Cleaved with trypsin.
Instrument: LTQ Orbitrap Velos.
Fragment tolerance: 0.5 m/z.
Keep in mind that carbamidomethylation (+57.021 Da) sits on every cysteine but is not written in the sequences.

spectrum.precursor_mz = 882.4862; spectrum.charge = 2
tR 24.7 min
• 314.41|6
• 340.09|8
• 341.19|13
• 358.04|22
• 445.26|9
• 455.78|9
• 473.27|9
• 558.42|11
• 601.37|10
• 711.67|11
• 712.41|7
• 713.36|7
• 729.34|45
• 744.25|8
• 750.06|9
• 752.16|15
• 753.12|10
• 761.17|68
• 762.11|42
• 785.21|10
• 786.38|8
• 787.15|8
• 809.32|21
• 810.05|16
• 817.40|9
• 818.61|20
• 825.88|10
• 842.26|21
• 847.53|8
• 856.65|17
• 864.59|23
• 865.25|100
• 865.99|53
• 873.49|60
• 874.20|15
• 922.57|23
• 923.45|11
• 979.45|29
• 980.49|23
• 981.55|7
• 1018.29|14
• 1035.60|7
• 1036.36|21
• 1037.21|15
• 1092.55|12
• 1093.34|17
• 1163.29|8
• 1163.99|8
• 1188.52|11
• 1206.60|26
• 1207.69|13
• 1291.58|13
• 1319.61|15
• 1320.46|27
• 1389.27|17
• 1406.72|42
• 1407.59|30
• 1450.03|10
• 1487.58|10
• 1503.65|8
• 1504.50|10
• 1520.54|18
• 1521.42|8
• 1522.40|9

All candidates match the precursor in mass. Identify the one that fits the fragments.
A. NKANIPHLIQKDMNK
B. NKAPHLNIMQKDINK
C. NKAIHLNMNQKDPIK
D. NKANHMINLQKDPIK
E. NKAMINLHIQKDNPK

Which one? E, NKAMINLHIQKDNPK. Matched b and y ions by option: 7 for A, 7 for B, 11 for C, 10 for D and 22 for E.

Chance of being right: 0.99
Peak identities: 314.41 b3; 340.09 y3-H2O; 341.19 y3-NH3; 358.04 y3; 445.26 b4; 473.27 y4; 558.42 b5; 601.37 y5; 712.41 y6-NH3; 729.34 y6; 761.17 y13++ or b13++; 785.21 b7; 842.26 y7; 873.49 precursor-H2O++; 922.57 b8; 923.45 b8 iso1; 979.45 y8; 980.49 y8 iso1; 1035.60 b9; 1092.55 y9; 1188.52 y10-H2O; 1206.60 y10; 1207.69 y10 iso1; 1291.58 b11; 1319.61 y11; 1406.72 b12; 1407.59 b12 iso1